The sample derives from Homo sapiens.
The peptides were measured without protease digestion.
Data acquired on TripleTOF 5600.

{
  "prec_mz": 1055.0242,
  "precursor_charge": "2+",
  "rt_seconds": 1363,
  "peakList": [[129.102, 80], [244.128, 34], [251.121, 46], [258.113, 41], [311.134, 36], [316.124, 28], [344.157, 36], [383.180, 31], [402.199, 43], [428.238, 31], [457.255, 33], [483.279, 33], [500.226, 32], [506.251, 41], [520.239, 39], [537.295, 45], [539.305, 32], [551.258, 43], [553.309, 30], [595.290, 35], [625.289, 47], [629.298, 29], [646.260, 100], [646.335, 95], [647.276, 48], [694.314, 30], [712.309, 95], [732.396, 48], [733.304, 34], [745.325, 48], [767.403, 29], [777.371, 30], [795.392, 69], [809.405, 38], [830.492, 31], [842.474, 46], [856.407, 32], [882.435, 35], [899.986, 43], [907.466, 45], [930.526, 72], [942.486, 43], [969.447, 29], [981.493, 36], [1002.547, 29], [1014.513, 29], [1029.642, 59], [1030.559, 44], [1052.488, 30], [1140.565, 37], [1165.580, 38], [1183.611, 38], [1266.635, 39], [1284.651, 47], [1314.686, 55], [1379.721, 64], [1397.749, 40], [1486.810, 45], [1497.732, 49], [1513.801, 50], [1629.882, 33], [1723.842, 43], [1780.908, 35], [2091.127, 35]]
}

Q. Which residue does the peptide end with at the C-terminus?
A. Glutamate, E.

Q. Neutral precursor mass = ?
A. (m/z − 1.00728) × 2 = 2108.034 Da.

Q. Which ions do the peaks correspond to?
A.
| m/z | ion |
|---|---|
| 712.309 | y6 |
| 795.392 | b7 |
| 1379.721 | b13-H2O |
| 1314.686 | y12 |
| 1497.732 | y14-NH3 |
| 625.289 | y5 |
| 1284.651 | b12 |
| 842.474 | b16++ |
| 402.199 | SKAD internal |
| 899.986 | b17++ |
| 1397.749 | b13 |
| 1266.635 | b12-H2O |
| 1183.611 | b11 |
| 1165.580 | b11-H2O |
| 1140.565 | y10 |
| 981.493 | b18++ |
| 311.134 | y2 |
| 882.435 | b8 |
| 595.290 | b5 |
| 1780.908 | b17-H2O |
| 244.128 | b2 |
| 777.371 | b7-H2O |
| 694.314 | y6-H2O |
| 1052.488 | b10-H2O |
| 767.403 | a7 |
| 969.447 | b9 |

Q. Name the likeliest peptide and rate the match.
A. KDSTYSLSSTLTLSKADYE
P(correct): 99%

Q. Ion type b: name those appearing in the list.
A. b2, b5, b7, b8, b9, b11, b12, b13, b16, b17 and b18.

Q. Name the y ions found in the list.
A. y2, y5, y6, y10 and y12.

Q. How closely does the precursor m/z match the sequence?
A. That is an error of +8.4 ppm, since the calculated m/z is 1055.0153.